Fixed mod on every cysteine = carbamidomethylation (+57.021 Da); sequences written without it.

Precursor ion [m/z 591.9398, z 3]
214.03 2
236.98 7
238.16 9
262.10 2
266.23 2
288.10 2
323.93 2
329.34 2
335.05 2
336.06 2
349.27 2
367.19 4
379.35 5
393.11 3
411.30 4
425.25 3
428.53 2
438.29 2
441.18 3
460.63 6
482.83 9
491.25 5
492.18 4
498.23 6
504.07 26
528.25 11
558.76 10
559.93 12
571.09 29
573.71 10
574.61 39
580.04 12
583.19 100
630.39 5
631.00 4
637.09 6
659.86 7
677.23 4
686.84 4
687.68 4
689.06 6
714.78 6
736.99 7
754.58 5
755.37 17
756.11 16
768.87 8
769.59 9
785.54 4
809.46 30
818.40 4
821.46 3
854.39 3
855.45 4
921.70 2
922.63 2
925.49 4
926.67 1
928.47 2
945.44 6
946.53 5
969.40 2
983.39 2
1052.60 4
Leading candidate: TYHM(ox)YHAESISAESK(+4)
Confidence in the match: 80%
Precursor neutral mass: 1772.798 Da
Fragment ions: y2 238.16, y3 367.19, b6^2+ 425.25, y4 438.29, y13^3+ 504.07, b9-H2O^2+ 559.93, y12^2+ 686.84, y13^2+ 755.37, b13^2+ 768.87, y8 854.39, y9 925.49, y9 M+1 926.67

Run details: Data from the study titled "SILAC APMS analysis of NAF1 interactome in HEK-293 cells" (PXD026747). Taxon: Homo sapiens. Sample conditions: strain: Flp-In T-REx 293; material: cells; time: 3 h induction. Proteins were proteolysed with trypsin. Source instrument: LTQ Orbitrap Elite. Expect fragment mass errors of up to 0.5 m/z.